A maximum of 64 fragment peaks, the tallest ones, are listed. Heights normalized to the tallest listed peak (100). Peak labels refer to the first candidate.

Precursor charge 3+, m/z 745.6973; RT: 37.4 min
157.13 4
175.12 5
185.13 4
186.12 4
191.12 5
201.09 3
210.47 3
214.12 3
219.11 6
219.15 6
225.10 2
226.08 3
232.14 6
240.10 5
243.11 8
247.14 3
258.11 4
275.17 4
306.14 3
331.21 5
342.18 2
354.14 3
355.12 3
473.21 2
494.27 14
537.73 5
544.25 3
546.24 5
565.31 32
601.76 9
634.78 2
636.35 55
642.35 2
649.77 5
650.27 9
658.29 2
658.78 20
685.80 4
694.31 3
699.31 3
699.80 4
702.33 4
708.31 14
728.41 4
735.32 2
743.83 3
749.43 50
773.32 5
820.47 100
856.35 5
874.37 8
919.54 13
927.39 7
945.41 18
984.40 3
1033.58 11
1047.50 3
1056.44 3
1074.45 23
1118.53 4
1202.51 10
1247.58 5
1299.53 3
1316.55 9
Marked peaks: y1 (175.12) | y2 (232.14) | y3 (331.21) | y4 (494.27) | y5 (565.31) | y6 (636.35) | y7 (749.43) | y8 (820.47) | y9 (919.54) | y10 (1033.58) | b2 (219.11) | b3 (306.14) | b5 (544.25) | b6 (658.29) | b7 (773.32) | b8 (874.37) | b9 (945.41) | b9++ (473.21) | b10 (1074.45) | b10++ (537.73) | b11 (1202.51) | b11++ (601.76) | b12 (1316.55) | b12++ (658.78) | b13++ (708.31) | b14++ (743.83) | b8-H2O (856.35) | b9-H2O (927.39) | b10-H2O (1056.44) | b12-NH3 (1299.53) | b12-H2O++ (649.77) | b12-NH3++ (650.27) | b13-H2O++ (699.31) | b13-NH3++ (699.80) | b14-NH3++ (735.32) | a2 (191.12) | int AL-CO (157.13) | int AL (185.13) | int NV-CO (186.12) | int AE (201.09) | int NV (214.12) | int EQ-H2O (240.10) | int QN (243.11) | int EQ (258.11) | int QNV (342.18)
Sequence: FASTHNDTAEQNVALAAYVGR, 0.99
Mods: none | Precursor mass error: -0.7 ppm | Bonds covered: 18 of 20 | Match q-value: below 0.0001 | Protein: Chaperone protein HtpG (htpG, Q0K8D7) | Organism: Cupriavidus necator

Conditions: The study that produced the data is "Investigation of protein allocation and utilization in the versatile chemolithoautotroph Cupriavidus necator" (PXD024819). The sample was sourced from Cupriavidus necator H16. Conditions of this sample: strain: H16 (DSM 428); genome: GCA_000009285.2; material: whole cells; setting: chemostat steady state; medium: minimal medium, ammonium limitation (fructose carbon source); dilution rate: 0.20 per hour. The proteins had been digested by trypsin. The spectra come from Q Exactive HF, and fragmentation was by HCD.